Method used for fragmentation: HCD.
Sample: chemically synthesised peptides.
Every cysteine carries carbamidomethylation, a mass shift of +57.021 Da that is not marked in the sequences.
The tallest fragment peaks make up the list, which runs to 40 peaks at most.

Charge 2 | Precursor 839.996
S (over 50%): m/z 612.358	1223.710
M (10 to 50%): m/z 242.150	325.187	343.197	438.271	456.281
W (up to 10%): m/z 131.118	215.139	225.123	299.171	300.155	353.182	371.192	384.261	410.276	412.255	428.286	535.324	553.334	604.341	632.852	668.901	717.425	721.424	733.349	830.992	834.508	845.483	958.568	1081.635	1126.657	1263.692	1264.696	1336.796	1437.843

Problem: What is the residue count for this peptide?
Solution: Length: 16 residues.

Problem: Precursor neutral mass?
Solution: Result 1677.977 Da; calc: (m/z − 1.00728) × 2.

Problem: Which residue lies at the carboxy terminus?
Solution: Arginine, symbol R.

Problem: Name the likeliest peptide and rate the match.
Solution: LQTLPPALGALSTLQR
Match confidence: 99%

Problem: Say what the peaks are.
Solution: y5 = 604.341 | y6 = 717.425 | y8 = 845.483 | y9 = 958.568 | y11 = 1126.657 | y12 = 1223.710 | y12++ = 612.358 | y13 = 1336.796 | y13++ = 668.901 | y14 = 1437.843 | b2 = 242.150 | b3 = 343.197 | b4 = 456.281 | b5 = 553.334 | b7 = 721.424 | b8 = 834.508 | b2-NH3 = 225.123 | b3-H2O = 325.187 | b4-H2O = 438.271 | b5-H2O = 535.324 | a4 = 428.286 | prec-H2O++ = 830.992 | TL internal = 215.139

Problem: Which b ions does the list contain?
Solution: b2, b3, b4, b5, b7 and b8.

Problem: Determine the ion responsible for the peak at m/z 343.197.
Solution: m/z 343.197 represents b3, namely the first 3 residues (LQT), charge 1+.

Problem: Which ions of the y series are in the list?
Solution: y5, y6, y8, y9, y11, y12, y13 and y14.